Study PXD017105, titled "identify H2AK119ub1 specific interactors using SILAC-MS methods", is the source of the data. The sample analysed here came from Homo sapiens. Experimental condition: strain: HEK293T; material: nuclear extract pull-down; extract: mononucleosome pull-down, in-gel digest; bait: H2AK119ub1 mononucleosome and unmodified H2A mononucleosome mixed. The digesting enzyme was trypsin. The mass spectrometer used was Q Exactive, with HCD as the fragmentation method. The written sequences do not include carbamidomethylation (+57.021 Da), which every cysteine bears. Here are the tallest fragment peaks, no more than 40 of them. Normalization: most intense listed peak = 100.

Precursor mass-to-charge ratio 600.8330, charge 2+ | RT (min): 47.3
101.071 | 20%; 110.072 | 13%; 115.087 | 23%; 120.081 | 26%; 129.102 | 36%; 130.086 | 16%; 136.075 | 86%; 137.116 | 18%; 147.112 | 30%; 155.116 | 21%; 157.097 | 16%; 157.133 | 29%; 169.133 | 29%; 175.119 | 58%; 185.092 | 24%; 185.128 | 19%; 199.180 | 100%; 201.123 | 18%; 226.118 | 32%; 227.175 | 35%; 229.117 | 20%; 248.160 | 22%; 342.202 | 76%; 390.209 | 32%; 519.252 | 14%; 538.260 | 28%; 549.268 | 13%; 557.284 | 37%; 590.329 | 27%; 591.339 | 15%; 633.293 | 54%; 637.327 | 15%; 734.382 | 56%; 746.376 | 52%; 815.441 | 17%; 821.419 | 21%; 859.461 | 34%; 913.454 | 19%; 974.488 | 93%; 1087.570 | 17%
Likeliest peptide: ILDLLNEGSAR
Chance of being right: 0.99
Modifications: none
Theoretical neutral mass: 1199.6510 Da
Error: +0.4 ppm
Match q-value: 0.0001
From protein: Kinesin-like protein KIF22 (KIF22, Q14807)
Position in protein: 592-602
Taxon: Homo sapiens
Measured neutral mass: 1199.651 Da
Fragment ions:
y1	175.119
a2	199.180
LD-CO internal	201.123
b2	227.175
LD internal	229.117
b3	342.202
y4	390.209
y5	519.252
y6	633.293
y7	746.376
y8	859.461
y9	974.488
y10	1087.570